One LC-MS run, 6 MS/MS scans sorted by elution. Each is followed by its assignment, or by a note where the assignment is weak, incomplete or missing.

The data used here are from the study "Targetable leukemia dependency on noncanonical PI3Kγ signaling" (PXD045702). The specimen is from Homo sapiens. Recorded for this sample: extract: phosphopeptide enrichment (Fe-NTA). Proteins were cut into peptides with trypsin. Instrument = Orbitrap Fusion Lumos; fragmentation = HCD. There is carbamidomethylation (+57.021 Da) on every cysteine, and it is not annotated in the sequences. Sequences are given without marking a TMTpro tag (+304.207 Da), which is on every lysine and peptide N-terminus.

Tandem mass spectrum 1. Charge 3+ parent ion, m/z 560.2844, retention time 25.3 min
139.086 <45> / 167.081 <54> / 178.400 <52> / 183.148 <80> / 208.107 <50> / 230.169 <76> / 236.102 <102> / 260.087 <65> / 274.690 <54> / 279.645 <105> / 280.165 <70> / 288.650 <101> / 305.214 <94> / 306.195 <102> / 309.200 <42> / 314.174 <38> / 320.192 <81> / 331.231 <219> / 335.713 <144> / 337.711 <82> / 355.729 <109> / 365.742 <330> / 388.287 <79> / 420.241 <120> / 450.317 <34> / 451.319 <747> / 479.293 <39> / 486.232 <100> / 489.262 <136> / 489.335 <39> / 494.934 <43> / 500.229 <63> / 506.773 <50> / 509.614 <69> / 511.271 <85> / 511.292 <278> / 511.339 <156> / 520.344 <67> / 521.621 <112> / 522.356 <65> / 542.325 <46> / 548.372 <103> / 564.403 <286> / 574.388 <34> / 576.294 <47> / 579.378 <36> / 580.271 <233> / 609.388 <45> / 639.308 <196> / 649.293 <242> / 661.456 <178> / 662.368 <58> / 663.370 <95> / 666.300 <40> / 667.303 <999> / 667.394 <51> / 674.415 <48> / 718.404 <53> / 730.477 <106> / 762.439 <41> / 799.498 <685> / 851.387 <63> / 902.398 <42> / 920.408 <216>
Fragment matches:
ion	m/z
tag ion	305.21
y3++	331.23
y4-H3PO4++	365.74
b1	420.24
y1	451.32
y6++	506.77
y2	564.40
b2	580.27
a3	639.31
b3-H2O	649.29
y3	661.46
b3	667.30
y4-H3PO4	730.48
b5	851.39
b6-H3PO4	920.41
Top candidate: DCSPSS(+79.97)PLK
Certainty: confident, 99%
Close rivals: none
Modified residues: phosphorylation on S6; Precursor error: +1.2 ppm

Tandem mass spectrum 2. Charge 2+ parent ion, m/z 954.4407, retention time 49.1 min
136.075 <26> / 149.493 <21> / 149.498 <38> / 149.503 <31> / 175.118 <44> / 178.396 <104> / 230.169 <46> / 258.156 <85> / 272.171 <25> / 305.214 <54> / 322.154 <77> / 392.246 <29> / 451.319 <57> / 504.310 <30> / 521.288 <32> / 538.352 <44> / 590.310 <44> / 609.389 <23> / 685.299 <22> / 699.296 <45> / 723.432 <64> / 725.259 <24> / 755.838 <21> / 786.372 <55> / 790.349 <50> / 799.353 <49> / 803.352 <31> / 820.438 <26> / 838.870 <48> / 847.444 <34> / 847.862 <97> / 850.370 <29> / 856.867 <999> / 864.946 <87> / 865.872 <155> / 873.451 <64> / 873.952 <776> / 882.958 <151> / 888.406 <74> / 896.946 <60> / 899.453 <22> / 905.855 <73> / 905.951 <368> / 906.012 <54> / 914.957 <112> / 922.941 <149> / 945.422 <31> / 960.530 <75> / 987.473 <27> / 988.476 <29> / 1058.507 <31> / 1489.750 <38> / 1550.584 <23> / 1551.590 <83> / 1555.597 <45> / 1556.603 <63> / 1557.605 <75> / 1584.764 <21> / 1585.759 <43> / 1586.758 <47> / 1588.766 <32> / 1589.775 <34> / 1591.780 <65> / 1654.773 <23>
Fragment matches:
ion	m/z
y1	175.12
y2-CH4SO	258.16
tag ion	305.21
y2	322.15
b1	392.25
b2	521.29
b3-H3PO4	590.31
y12-H2O++	685.30
y7-CH4SO	786.37
b6-H3PO4	847.44
y7	850.37
y8-CH4SO	899.45
b6	945.42
b7-H3PO4	960.53
b7	1058.51
Top candidate: SES(+79.97)SGILPNTTDM(+15.99)R
Certainty: leaning, 70%
Close rivals: SESS(+79.97)GILPNTTDM(+15.99)R [doubtful, 20%]

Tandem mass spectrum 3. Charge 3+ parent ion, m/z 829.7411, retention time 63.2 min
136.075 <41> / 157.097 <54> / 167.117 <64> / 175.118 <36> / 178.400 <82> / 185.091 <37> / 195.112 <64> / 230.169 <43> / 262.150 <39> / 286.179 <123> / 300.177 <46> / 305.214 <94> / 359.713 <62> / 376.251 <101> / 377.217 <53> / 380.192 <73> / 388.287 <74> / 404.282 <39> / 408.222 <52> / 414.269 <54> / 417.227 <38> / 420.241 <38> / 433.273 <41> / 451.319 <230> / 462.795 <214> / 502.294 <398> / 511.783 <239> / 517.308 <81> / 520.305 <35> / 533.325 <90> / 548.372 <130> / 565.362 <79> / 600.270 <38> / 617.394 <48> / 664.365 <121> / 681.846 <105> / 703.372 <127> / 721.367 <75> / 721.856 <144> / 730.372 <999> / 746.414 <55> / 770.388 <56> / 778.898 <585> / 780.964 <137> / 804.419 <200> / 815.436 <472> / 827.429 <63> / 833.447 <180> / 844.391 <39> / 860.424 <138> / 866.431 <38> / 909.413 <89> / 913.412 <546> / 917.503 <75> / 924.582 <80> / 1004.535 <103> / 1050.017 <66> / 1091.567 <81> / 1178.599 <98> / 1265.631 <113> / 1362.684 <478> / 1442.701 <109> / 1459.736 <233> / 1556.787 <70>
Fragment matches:
ion	m/z
int. SP-CO	157.10
int. PP-CO	167.12
y1	175.12
int. SP	185.09
int. PP	195.11
y2	262.15
tag ion	305.21
b1	376.25
b2	433.27
b3-H3PO4	502.29
y5	517.31
b3	600.27
y14++	681.85
y7	703.37
y15-H2O++	721.37
y15-NH3++	721.86
y15++	730.37
b5-H3PO4	746.41
y16-NH3++	770.39
y16++	778.90
y8	804.42
b6-H3PO4	833.45
b5	844.39
b6-H2O	913.41
y9	917.50
y10	1004.54
y11	1091.57
y12	1178.60
y13	1265.63
y14	1362.68
y15-NH3	1442.70
y15	1459.74
y16	1556.79
Top candidate: AGS(+79.97)PFSPPPSSSSLTGEAAISR
Certainty: confident, 99%
Close rivals: none
Modified residues: phosphorylation on S3; Precursor error: -0.0 ppm

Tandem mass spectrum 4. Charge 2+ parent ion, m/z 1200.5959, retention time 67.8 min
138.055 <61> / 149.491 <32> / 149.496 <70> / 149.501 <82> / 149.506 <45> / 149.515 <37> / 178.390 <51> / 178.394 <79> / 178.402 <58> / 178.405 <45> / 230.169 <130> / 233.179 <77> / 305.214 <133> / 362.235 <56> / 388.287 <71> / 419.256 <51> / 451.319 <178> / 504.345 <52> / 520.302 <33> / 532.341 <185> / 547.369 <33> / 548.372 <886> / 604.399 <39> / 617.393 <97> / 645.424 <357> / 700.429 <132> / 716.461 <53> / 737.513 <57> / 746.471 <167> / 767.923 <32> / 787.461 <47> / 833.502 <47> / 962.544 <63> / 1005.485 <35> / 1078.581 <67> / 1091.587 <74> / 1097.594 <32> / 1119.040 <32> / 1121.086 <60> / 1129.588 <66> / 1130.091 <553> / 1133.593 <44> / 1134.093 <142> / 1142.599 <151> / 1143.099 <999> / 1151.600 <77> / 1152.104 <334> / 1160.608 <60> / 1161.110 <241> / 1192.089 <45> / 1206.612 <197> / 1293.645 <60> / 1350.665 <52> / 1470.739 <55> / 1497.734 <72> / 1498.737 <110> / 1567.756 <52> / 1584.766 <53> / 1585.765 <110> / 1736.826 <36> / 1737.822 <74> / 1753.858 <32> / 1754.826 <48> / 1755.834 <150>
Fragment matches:
ion	m/z
tag ion	305.21
b1	362.24
b2	419.26
y1	451.32
a3	504.35
b3	532.34
y2	548.37
y3-H3PO4	617.39
b4	645.42
b5	746.47
b6	833.50
b7	962.54
b8	1091.59
prec-H3PO4++	1151.60
prec-NH3++	1192.09
b9	1206.61
b10	1293.65
b11	1350.67
b12	1497.73
b12 13C	1498.74
b13	1584.77
b15-H3PO4	1754.83
Top candidate: GGLLTSEEDSGFSTS(+79.97)PK
Certainty: confident, 98%
Close rivals: none
Modified residues: phosphorylation on S15; Precursor error: +0.7 ppm

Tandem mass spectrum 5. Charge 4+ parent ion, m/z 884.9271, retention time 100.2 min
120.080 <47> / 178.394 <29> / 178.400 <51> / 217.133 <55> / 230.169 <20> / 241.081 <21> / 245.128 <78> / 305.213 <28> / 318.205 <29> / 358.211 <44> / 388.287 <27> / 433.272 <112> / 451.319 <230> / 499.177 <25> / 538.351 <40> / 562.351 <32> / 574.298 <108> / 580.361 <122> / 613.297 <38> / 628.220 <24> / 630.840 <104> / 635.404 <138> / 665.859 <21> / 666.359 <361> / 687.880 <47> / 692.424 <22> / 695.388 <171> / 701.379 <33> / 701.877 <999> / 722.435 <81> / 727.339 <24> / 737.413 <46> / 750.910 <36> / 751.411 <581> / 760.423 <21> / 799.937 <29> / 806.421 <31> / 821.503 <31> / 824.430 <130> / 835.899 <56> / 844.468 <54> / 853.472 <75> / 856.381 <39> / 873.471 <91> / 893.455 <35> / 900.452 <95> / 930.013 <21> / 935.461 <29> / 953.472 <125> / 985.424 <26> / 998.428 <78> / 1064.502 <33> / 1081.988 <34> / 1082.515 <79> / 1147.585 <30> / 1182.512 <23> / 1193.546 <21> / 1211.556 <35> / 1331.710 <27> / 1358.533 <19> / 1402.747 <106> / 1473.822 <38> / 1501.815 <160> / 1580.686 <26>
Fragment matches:
ion	m/z
imm. F	120.08
int. PF-CO	217.13
int. PF	245.13
tag ion	305.21
int. PFL	358.21
y1	451.32
y2-H2O	562.35
b7++	574.30
y2	580.36
b8++	630.84
b9++	666.36
y3	695.39
b10++	701.88
b11++	751.41
b12++	799.94
y4-H2O	806.42
y4	824.43
b13++	873.47
b14++	930.01
y5-H2O	935.46
y5	953.47
y6-H2O	1064.50
y6	1082.52
b7	1147.59
y7-H2O	1193.55
y7	1211.56
b9	1331.71
b10	1402.75
a11	1473.82
b11	1501.82
y11-H3PO4	1580.69
Top candidate: IRAEEEDLAAVPFLAS(+79.97)DNEEEEDEK
Certainty: confident, 99%
Close rivals: none
Modified residues: phosphorylation on S16; Precursor error: +1.5 ppm

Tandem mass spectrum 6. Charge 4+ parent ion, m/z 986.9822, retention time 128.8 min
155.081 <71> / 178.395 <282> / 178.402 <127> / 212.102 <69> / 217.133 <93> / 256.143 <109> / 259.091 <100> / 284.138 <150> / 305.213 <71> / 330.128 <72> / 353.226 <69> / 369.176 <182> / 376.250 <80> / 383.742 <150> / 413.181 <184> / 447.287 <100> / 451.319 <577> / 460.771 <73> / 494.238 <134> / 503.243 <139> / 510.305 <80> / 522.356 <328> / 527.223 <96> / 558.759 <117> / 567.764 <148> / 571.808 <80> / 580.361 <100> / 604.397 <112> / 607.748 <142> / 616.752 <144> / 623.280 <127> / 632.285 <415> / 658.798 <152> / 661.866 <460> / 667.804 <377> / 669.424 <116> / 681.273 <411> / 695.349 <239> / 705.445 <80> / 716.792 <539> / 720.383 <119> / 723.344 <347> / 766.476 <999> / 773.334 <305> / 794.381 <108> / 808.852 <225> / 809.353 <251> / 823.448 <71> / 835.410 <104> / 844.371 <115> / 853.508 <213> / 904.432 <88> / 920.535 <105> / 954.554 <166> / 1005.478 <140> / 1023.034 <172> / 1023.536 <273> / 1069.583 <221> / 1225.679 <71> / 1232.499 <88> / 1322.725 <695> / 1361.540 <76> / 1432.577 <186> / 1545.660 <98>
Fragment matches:
ion	m/z
int. GP	155.08
int. GGP	212.10
int. PW-CO	256.14
int. EE	259.09
int. PW	284.14
tag ion	305.21
int. EEA	330.13
int. PGVD	369.18
b1	376.25
y4++	383.74
int. PWE	413.18
b2	447.29
y1	451.32
y2	522.36
int. PWEGG	527.22
y10++	661.87
y3	669.42
b5	720.38
y4	766.48
b6	835.41
y5	853.51
b7-H3PO4	904.43
y6	954.55
b8-H3PO4	1005.48
y17++	1023.03
y17++ 13C	1023.54
y7	1069.58
y9	1225.68
b9	1232.50
y10	1322.73
b10	1361.54
b11	1432.58
b12	1545.66
Top candidate: AASGEDS(+79.97)TEEALAAAAAPWEGGPVPGVDTSPFAK
Certainty: fairly confident, 95%
Close rivals: none
Modified residues: phosphorylation on S7; Precursor error: -0.4 ppm